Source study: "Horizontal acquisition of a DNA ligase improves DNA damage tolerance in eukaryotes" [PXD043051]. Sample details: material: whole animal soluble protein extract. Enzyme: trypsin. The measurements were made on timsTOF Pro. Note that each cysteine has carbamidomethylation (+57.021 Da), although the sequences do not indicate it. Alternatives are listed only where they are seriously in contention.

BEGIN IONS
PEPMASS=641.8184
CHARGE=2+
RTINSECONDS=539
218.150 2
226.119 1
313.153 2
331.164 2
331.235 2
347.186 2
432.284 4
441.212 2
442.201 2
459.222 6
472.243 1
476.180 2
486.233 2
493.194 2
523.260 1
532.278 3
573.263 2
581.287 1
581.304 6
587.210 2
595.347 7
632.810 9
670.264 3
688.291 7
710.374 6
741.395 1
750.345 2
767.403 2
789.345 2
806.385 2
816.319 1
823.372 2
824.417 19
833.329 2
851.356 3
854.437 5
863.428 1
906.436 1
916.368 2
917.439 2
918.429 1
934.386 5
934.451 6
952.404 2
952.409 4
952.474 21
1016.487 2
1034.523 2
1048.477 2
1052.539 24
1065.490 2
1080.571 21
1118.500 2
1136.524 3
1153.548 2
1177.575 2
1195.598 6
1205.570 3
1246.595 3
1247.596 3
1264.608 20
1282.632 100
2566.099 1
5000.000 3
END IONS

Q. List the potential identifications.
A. SDKQNDYTLAK (99%)

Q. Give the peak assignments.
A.
mz,ion
1282.632,precursor
1080.571,y9
952.474,y8
824.417,y7
632.810,precursor-H2O(2+)
595.347,y5
688.291,b6
710.374,y6
1195.598,y10
459.222,b4
934.386,b8-H2O
432.284,y4
532.278,y9-NH3(2+)
1136.524,b10
851.356,b7
331.235,y3
573.263,b5
218.150,y2
486.233,internal DKQN
331.164,b3
441.212,b4-H2O
1065.490,b9
313.153,b3-H2O
952.404,b8

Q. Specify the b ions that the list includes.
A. b3, b4, b5, b6, b7, b8, b9 and b10.

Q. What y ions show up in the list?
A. y2, y3, y4, y5, y6, y7, y8, y9 and y10.